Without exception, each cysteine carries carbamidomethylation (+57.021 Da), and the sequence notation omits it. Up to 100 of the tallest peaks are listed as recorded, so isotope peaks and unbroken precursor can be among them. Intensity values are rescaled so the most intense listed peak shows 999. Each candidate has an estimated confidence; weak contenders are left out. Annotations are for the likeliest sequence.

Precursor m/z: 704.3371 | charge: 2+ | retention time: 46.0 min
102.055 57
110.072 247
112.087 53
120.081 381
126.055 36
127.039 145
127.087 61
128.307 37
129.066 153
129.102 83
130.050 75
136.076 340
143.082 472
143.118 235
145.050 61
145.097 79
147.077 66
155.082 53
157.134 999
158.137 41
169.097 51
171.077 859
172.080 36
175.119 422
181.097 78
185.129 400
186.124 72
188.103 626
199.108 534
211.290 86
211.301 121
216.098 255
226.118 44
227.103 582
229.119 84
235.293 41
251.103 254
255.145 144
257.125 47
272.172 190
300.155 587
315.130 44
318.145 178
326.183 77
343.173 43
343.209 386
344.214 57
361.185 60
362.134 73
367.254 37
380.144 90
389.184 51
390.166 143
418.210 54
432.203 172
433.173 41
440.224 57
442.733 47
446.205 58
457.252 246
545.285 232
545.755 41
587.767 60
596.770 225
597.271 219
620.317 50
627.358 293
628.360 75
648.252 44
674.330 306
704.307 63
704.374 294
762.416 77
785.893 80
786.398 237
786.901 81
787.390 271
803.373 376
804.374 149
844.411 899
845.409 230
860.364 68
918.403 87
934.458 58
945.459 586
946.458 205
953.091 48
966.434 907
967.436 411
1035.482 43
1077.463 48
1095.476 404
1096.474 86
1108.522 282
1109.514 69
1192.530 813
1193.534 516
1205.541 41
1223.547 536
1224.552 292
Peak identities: 175.119 [y1], 343.209 [y3], 457.252 [y4], 627.358 [y6], 787.390 [y7], 844.411 [y8], 945.459 [y9], 1108.522 [y10], 1223.547 [y11], 185.129 [b2], 300.155 [b3], 326.183 [y3-NH3], 440.224 [y4-NH3], 545.755 [y10-H2O²⁺], 1205.541 [y11-H2O], 157.134 [a2], 362.134 [internal-DYT-H2O], 380.144 [internal-DYT], 112.087 [R-NH3 immonium], 136.076 [Y immonium], 158.137 [a2 13C], 344.214 [y3 13C], 628.360 [y6 13C], 845.409 [y8 13C], 946.458 [y9 13C], 1224.552 [y11 13C]
Rank 1: AIDYTGCGINPAR, 99%
PTMs: only the fixed ones | Theoretical neutral mass: 1406.6612 Da | Precursor error: -1.1 ppm | Bonds covered: 9 of 12 | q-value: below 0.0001 | Protein match: Aquaporin-1 (AQP1, P29972) | Protein positions: 183-195 | Protein's organism: Homo sapiens | Peptide ends: one end was not made by the enzyme

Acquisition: The sample was taken from Homo sapiens. Recorded for this sample: material: brain microvessels; extract: tryptic peptides (FASP). Proteolysis: trypsin. Run on Q Exactive HF, fragmented with HCD.